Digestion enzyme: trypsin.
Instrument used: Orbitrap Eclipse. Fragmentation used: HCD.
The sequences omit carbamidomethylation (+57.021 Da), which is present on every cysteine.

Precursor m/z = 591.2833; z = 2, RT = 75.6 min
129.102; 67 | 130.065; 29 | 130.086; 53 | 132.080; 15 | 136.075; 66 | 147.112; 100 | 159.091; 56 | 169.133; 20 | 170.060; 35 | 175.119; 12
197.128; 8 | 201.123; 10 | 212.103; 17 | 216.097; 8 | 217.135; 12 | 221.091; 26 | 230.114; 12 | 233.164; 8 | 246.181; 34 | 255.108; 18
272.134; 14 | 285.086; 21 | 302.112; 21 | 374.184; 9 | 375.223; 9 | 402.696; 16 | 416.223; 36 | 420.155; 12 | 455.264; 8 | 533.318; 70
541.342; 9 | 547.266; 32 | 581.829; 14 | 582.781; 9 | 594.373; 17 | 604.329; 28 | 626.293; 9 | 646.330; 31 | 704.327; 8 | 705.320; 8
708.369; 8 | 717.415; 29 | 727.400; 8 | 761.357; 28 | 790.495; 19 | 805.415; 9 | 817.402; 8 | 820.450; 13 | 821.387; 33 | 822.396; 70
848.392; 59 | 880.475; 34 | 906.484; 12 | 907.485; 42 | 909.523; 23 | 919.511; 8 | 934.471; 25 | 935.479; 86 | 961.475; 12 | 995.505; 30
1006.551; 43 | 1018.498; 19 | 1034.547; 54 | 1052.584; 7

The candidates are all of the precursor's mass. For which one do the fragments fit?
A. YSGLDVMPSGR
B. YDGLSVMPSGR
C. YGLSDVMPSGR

C, peptide YGLSDVMPSGR.

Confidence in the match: 99%
Labelled peaks: 136.075 [imm. Y]; 175.119 [y1]; 221.091 [b2]; 416.223 [y4]; 547.266 [y5]; 582.781 [prec-NH3^2]; 646.330 [y6]; 761.357 [y7]; 848.392 [y8]; 961.475 [y9]; 1018.498 [y10]
Probably mixed in: WDYLTQVEK, charge 2, m/z 591.29; its peaks: 147.112 [y1]; 302.112 [b2]; 375.223 [y3]; 604.329 [y5]; 717.415 [y6]; 880.475 [y7]; 995.505 [y8]